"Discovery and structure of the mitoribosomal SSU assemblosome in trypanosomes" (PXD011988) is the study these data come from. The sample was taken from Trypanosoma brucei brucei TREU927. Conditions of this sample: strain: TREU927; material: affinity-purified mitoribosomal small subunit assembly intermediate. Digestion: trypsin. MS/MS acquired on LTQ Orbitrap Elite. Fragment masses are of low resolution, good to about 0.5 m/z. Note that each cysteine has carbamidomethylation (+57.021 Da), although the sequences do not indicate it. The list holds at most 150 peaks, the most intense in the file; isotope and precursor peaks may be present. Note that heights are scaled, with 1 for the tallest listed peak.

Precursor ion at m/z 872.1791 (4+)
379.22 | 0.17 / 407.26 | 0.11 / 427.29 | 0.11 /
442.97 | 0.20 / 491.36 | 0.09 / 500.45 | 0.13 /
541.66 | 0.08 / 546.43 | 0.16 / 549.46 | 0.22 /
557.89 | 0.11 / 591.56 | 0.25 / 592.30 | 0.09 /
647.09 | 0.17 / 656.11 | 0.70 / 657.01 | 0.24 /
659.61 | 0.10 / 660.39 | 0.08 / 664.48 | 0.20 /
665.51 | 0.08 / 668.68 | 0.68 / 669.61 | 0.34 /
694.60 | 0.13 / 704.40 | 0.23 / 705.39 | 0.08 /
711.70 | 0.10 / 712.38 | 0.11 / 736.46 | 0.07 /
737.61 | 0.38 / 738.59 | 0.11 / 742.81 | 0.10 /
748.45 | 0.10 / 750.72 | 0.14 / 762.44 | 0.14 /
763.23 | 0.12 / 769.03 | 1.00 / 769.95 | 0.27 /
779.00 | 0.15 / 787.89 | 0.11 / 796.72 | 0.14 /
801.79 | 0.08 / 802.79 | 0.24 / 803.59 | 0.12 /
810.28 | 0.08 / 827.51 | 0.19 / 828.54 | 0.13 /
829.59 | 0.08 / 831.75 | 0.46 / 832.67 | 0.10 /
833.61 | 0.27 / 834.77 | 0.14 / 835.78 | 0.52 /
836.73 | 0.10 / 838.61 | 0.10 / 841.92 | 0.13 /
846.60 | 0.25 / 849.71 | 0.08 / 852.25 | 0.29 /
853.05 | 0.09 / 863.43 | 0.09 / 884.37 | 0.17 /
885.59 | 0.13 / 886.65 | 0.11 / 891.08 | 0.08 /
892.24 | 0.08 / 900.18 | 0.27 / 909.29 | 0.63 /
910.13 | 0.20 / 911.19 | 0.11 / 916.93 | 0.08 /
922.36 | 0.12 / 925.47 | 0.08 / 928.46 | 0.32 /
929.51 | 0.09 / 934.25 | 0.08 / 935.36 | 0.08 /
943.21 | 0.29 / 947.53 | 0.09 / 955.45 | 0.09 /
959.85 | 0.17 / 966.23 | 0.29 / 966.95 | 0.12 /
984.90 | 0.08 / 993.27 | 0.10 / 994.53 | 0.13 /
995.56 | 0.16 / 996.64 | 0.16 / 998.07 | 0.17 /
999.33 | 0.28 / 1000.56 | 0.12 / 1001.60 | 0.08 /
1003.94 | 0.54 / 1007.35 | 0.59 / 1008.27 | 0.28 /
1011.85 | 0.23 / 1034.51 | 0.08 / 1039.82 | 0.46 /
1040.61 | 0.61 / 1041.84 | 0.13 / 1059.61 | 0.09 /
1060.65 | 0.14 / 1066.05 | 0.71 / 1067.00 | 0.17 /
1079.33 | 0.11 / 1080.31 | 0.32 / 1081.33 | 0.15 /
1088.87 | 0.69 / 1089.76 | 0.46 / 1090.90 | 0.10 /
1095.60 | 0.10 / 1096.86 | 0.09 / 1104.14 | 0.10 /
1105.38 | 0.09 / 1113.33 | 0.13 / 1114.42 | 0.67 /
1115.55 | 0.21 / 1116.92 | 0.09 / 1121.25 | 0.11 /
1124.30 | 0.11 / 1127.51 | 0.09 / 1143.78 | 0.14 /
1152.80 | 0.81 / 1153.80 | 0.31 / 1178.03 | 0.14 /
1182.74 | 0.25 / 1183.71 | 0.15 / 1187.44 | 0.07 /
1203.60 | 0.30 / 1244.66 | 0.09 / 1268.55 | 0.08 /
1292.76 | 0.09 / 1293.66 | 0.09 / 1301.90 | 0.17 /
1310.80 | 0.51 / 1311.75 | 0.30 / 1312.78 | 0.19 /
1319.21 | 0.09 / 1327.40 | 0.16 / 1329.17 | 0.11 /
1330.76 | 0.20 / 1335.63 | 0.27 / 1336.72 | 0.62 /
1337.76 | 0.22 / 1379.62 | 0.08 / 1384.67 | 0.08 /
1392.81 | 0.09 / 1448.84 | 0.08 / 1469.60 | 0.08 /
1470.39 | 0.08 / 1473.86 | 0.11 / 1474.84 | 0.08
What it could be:
- YKGELLETFTPGQHTNPVYPVDDGYDVFRK - 99%
Mods: none
Error: -1.9 ppm
Backbone bonds with an ion: 17 of 29
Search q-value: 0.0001
Protein match: Large ribosomal subunit protein bL21m (Tb07.5F10.440, Q57UP4)
Protein positions: 140-169
Protein's organism: Trypanosoma brucei
Measured neutral mass: 3484.687 Da
Order not shown by the fragments: Y1-E4, T8-T10, P17-V18, P20-V21, V27-K30
Peak assignments:
549.46: y(4)
656.11: y(11)²⁺
664.48: y(5)
665.51: y(5) M+1
704.40: b(6)
705.39: b(6) M+1
736.46: y(19)³⁺
737.61: y(12)²⁺
769.03: y(20)³⁺
827.51: y(6)
828.54: y(6) M+1
833.61: b(7)
834.77: b(7) M+1
835.78: y(14)²⁺
852.25: b(15)²⁺
884.37: y(7)
909.29: b(16)²⁺
928.46: y(24)³⁺
943.21: y(16)²⁺
1003.94: y(26)³⁺
1007.35: b(18)²⁺
1011.85: y(17)²⁺
1088.87: b(19)²⁺
1104.14: y(19)²⁺
1114.42: y(9)
1115.55: y(9) M+1
1152.80: y(20)²⁺
1182.74: b(10)
1183.71: b(10) M+1
1301.90: b(23)²⁺
1310.80: y(11)
1311.75: y(11) M+1
1327.40: y(23)²⁺
1336.72: b(12)
1337.76: b(12) M+1
1469.60: b(26)²⁺
1473.86: y(12)
1474.84: y(12) M+1